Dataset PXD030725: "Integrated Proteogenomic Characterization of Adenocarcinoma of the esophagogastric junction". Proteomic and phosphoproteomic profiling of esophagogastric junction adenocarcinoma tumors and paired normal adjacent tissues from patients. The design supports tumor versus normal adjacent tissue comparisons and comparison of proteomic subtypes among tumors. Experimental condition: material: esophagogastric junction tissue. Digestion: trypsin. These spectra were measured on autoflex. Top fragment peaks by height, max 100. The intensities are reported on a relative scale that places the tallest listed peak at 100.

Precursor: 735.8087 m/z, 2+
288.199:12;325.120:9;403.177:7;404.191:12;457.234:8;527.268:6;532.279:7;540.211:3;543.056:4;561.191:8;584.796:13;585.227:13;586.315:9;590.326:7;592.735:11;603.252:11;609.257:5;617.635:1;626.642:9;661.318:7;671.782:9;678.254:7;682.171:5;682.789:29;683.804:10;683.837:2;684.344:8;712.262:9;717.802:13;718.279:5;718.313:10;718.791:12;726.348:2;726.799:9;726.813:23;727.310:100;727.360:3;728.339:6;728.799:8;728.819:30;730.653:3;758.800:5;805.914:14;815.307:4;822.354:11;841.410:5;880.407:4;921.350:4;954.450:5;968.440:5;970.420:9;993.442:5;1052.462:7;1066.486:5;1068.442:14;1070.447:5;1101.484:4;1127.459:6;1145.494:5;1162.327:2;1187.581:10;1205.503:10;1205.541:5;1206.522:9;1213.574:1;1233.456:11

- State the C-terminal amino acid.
  R (arginine).

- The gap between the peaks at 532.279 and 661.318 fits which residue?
  Observed difference: 129.039. Matching residue: glutamate (E). Residue mass: 129.043.

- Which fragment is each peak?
  y2 +IR 288.20, y4 +DE 532.28, y5 +E 661.32, y8 +DEY 1068.44, y9 +H 1205.50, y9²⁺ 603.25, y10²⁺ +H 671.78, b3 +QHH 403.18, b7-H2O 921.35, precursor-H2O²⁺ 726.81, precursor-NH3²⁺ 727.31

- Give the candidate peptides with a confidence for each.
  QHHDEYEDEIR
Match confidence: 0.99
Close rivals: nothing close